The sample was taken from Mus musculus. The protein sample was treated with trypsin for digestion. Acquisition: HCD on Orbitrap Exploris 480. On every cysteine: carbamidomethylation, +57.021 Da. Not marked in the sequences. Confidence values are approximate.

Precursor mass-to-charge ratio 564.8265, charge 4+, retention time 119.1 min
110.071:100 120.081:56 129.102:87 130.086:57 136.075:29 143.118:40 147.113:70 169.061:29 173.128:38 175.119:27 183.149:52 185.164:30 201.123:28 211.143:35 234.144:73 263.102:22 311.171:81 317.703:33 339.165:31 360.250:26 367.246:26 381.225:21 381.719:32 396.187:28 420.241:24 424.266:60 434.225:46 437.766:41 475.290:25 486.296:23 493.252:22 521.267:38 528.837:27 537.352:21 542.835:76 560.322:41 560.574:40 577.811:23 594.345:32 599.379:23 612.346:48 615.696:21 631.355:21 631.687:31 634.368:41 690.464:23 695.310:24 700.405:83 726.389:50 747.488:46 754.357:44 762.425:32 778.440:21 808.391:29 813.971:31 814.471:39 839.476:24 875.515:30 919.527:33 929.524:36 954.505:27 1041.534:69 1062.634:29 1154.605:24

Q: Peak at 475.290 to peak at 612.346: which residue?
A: The distance between the peaks is 137.056, which fits the residue mass of histidine (H), 137.059.

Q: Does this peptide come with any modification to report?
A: No modification to report.

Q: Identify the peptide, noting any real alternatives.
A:
1. QGGLGPIRIPLLSDLNHQISK (prob. 0.99)

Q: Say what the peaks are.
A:
110.07 H immonium
129.10 y(1)-H2O
130.09 y(1)-NH3
147.11 y(1)
169.06 b(2)-NH3
173.13 int LS-CO
183.15 int PI-CO
201.12 int LS
211.14 int PI
234.14 y(2)
339.17 b(4)-NH3
367.25 int PIR
381.23 b(8)-H2O^2
381.72 b(8)-NH3^2
396.19 b(5)-NH3
420.24 y(7)^2
424.27 int GPIR
437.77 b(9)-H2O^2
475.29 y(4)
486.30 b(10)-H2O^2
493.25 int LNHQ
521.27 y(9)^2
542.84 b(11)-H2O^2
560.32 p-H2O^4
560.57 p-NH3^4
577.81 y(10)^2
599.38 b(12)-H2O^2
612.35 y(5)
634.37 y(17)^3
690.46 int PIRIPL
700.41 b(14)-H2O^2
726.39 y(6)
762.43 b(8)-NH3
813.97 b(16)-H2O^2
814.47 b(16)-NH3^2
839.48 y(7)
875.52 b(9)-NH3
954.51 y(8)
1041.53 y(9)
1154.61 y(10)

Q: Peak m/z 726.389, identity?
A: Peak m/z 726.389 -> y(6): the last 6 residues (NHQISK), charge 1+.